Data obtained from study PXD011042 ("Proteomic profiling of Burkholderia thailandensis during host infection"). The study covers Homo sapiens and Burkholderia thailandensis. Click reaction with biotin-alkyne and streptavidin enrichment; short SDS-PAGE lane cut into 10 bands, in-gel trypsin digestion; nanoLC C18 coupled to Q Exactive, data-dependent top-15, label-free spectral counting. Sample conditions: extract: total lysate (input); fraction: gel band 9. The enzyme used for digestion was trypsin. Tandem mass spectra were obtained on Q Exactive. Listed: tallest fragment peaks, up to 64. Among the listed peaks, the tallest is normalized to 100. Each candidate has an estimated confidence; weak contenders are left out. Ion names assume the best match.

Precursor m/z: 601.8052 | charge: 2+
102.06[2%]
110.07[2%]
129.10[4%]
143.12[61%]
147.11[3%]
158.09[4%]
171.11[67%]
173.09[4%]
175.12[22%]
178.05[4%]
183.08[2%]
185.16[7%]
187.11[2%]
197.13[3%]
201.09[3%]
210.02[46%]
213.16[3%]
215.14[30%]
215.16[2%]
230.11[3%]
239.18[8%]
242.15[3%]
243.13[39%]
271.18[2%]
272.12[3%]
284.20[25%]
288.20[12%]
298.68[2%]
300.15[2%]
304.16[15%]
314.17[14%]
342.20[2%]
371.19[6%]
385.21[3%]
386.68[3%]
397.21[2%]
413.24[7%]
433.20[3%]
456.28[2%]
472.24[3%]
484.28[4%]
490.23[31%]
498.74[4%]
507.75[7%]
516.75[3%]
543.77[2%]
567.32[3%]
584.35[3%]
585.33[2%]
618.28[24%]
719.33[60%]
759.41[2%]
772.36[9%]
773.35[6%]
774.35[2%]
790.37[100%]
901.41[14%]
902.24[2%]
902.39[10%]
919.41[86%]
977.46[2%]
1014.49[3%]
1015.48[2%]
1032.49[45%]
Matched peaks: 175.12: y1 +R, 304.16: y2 +E, 433.20: y3 +E, 490.23: y4 +G, 618.28: y5 +Q, 719.33: y6 +T, 790.37: y7 +A, 919.41: y8 +E, 1032.49: y9 +I, 516.75: y9++, 171.11: b2 +AV, 284.20: b3 +I, 413.24: b4 +E, 484.28: b5 +A, 158.09: y1-NH3, 772.36: y7-H2O, 386.68: y7-H2O++, 901.41: y8-H2O, 902.39: y8-NH3, 1014.49: y9-H2O, 507.75: y9-H2O++, 143.12: a2, 456.28: a5, 173.09: int AT, 183.08: int EA-H2O, 185.16: int VI-CO, 201.09: int EA, 213.16: int VI, 215.14: int IE-CO, 230.11: int TQ, 243.13: int IE, 314.17: int IEA, 342.20: int VIE, 102.06: immonium E
Suggested sequence: AVIEATQGEER
P(correct): 0.99
Mods: none | Chemical formula: C49H83N15O20 | Calculated monoisotopic mass: 1201.5939 Da | Mass error: +1.6 ppm | Measured neutral mass: 1201.596 Da | Order not shown by the fragments: A1-V2